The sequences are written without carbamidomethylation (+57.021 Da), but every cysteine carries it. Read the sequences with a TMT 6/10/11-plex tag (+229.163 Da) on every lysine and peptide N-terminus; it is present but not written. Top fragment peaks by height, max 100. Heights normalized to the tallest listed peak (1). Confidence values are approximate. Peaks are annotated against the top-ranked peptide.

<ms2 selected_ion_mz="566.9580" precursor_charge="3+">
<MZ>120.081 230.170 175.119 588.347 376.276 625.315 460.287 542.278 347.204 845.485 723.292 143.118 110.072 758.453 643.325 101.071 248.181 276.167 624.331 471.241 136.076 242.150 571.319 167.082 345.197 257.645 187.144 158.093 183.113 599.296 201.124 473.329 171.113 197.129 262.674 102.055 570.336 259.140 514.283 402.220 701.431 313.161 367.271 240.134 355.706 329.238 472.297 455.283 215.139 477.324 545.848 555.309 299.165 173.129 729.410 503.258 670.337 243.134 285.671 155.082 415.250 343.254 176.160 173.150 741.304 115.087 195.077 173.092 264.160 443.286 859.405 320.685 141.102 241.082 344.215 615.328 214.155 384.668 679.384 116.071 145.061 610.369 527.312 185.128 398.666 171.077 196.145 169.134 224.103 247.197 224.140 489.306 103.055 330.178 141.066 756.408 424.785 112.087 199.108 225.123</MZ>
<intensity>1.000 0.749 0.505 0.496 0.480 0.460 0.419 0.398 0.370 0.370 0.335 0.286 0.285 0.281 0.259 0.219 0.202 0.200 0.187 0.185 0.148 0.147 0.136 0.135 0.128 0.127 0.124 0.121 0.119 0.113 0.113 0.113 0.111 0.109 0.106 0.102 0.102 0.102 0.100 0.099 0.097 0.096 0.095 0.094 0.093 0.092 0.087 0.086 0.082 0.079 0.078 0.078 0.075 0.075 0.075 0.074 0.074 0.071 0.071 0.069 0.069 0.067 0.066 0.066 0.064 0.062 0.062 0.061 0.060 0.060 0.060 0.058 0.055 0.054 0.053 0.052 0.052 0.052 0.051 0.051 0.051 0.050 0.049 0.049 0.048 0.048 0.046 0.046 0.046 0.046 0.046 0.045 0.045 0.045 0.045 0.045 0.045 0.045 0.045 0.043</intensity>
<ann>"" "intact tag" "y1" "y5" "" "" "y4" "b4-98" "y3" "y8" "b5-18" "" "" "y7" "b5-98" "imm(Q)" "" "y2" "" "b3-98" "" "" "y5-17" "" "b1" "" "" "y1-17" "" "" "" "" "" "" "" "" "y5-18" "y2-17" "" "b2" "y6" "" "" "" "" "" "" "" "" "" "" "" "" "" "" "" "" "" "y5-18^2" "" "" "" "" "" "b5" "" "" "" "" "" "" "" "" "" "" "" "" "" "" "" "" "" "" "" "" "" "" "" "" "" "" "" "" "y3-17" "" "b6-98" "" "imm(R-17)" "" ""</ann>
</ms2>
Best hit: DGS[+79.9663]ATLSGIQLATR [confident]
Mods: phosphorylation on S3
Monoisotopic mass: 1697.8552 Da
Share of listed intensity explained: 42%
From protein: Early estrogen-induced gene 1 protein (EEIG1, Q5T9C2)
Protein positions: 357-370
Taxon: Homo sapiens
Measured neutral mass: 1697.852 Da

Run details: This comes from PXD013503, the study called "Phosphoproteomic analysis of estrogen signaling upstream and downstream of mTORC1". Species: Homo sapiens. Experimental condition: strain: MCF-7; material: cells; mixed conditions: estrogen; estrogen plus rapamycin. Mass spectrometer: Q Exactive.